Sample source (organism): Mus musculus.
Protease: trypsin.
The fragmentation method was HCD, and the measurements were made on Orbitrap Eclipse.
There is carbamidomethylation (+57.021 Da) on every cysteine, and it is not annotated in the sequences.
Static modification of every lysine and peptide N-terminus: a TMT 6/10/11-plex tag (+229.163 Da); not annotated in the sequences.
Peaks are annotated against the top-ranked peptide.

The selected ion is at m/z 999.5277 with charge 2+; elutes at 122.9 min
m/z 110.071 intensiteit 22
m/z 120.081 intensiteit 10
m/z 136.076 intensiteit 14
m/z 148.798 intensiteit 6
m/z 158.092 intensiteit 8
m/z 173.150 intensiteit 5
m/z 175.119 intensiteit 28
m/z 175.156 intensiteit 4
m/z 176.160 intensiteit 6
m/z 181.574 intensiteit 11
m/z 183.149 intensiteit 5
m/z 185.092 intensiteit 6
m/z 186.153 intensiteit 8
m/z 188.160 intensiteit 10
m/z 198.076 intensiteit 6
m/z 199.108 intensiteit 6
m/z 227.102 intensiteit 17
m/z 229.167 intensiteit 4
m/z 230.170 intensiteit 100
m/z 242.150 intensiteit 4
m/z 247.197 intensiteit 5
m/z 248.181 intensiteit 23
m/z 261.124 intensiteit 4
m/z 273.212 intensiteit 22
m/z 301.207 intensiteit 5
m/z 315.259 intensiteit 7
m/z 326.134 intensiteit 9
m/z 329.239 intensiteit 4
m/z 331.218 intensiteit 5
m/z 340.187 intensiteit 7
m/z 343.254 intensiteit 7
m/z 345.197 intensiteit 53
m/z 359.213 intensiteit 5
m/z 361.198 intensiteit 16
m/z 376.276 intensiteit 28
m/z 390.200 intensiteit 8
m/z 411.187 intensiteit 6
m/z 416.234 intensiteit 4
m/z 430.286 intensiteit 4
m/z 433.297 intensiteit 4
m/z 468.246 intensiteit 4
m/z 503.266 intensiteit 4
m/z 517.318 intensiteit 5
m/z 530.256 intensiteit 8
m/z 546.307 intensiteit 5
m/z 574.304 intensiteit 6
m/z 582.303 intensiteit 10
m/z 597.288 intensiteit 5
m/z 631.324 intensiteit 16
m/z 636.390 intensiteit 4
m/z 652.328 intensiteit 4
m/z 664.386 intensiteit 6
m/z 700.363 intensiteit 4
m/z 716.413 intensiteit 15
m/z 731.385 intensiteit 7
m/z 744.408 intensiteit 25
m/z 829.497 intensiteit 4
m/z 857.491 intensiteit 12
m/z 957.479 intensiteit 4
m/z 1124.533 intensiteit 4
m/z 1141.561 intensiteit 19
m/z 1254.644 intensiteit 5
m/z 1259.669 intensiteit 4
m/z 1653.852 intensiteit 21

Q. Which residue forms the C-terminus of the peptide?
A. R (arginine).

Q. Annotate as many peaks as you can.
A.
175.12,y1 +R
361.20,y2 +W
731.39,y5 +LQE
957.48,y7 +PE
1141.56,y9 +PS
1254.64,y10 +I
1653.85,y15
345.20,b1 +N[+0.9840]
503.27,b3 +GT
574.30,b4 +A
631.32,b5 +G
744.41,b6 +L
857.49,b7 +I
158.09,y1-NH3
1124.53,y9-NH3
546.31,a4
716.41,a6
829.50,a7
242.15,internal AGL
340.19,internal PEL
411.19,internal PSPE
468.25,internal PELQ
597.29,internal PELQE
652.33,internal PSPELQ
230.17,cleaved tag

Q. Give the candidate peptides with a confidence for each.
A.
1. N[+0.9840]GTAGLIPSPELQEWR, 99%

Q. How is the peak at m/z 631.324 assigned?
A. The peak at m/z 631.324 comes from b5, that is, the first 5 residues (NGTAG), charge 1+.

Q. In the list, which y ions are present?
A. y1, y2, y5, y7, y9, y10 and y15.

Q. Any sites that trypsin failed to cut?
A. None.